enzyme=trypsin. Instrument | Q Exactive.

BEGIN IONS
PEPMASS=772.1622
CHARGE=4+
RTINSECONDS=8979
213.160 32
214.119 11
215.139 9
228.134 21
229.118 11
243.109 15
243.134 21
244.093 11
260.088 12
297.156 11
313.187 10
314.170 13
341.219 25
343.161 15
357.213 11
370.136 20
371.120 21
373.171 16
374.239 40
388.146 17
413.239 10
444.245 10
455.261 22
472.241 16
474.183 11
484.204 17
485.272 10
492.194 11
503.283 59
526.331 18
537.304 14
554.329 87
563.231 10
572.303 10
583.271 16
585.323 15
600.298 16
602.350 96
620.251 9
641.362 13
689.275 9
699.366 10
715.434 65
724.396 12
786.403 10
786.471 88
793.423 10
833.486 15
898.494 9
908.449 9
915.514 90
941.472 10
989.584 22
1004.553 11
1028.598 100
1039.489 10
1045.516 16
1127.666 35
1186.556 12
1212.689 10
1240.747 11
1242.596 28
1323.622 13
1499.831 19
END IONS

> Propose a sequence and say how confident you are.
VLQNVSTSTDAGSVVQGSDLVLEAIVENLK (0.99)

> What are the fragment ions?
mz,ion
213.160,b2
214.119,int NV
215.139,int LE-28
228.134,int VQ
229.118,int DL
243.109,int QN
243.134,int LE
244.093,int EN
260.088,int GSD
314.170,int LEA
341.219,b3
343.161,int VEN
357.213,y3-17
373.171,int GSDL
374.239,y3
388.146,int QGSD
413.239,int VLEA
455.261,b4
485.272,y4-18
503.283,y4
526.331,a5
537.304,b5-17
554.329,b5
585.323,y5-17
602.350,y5
641.362,b6
715.434,y6
724.396,b7-18
786.471,y7
898.494,y8-17
915.514,y8
1028.598,y9
1045.516,b10
1127.666,y10
1240.747,y11
1242.596,b13-18
1499.831,y14

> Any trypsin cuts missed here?
None were missed.

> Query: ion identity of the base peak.
At m/z 1028.598 the ion is y9, which denotes the last 9 residues (LEAIVENLK), charge 1+.

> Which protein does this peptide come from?
Hydroxyacyl-coenzyme A dehydrogenase, mitochondrial (hadh, A0A8C4ENF5), residues 91 to 120.

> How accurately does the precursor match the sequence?
The theoretical value, m/z 772.1620, yields a relative error of +0.2 ppm.